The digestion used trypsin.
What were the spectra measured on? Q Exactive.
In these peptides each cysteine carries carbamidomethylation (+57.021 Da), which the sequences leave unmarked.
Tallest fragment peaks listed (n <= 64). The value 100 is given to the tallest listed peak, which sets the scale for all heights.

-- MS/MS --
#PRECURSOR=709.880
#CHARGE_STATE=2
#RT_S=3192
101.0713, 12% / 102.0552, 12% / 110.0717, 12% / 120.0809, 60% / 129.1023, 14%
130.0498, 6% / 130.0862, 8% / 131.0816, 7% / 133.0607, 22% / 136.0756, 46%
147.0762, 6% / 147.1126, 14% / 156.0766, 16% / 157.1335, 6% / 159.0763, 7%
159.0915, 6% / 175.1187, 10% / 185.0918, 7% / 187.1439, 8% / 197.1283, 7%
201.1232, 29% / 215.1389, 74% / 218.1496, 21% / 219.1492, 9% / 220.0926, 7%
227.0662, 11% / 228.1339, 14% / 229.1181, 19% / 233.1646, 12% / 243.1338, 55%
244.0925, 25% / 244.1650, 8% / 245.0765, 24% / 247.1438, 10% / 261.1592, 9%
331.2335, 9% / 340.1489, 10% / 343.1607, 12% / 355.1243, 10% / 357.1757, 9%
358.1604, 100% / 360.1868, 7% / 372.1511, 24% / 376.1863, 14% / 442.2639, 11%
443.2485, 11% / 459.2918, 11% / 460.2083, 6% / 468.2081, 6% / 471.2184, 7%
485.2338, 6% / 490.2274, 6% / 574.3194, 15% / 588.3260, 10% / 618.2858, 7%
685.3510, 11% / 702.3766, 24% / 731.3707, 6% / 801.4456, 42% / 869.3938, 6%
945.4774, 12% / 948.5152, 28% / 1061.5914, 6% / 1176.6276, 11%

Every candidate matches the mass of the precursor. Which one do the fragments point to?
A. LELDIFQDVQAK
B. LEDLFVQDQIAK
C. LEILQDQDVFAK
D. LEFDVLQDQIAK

LEDLFVQDQIAK (B). Looking at matched b and y ions, we get 5 for A, 12 for B, 4 for C and 8 for D.

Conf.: high
Matched peaks: 101.07 Q immonium, 102.06 E immonium, 120.08 F immonium, 129.10 y1-18, 130.09 y1-17, 147.11 y1, 201.12 y2-17, 215.14 a2, 218.15 y2, 219.15 internal-FV-28, 227.07 internal-ED-18, 228.13 internal-VQ, 229.12 internal-DL, 233.16 internal-LF-28, 243.13 b2, 244.09 internal-QD, 245.08 internal-ED, 247.14 internal-FV, 261.16 internal-LF, 331.23 y3, 340.15 b3-18, 343.16 internal-VQD, 357.18 internal-DQI, 358.16 b3, 372.15 internal-QDQ, 376.19 internal-DLF, 442.26 y4-17, 459.29 y4, 471.22 internal-VQDQ, 485.23 internal-QDQI, 490.23 internal-FVQD, 574.32 y5, 685.35 y6-17, 702.38 y6, 801.45 y7, 948.52 y8, 1061.59 y9, 1176.63 y10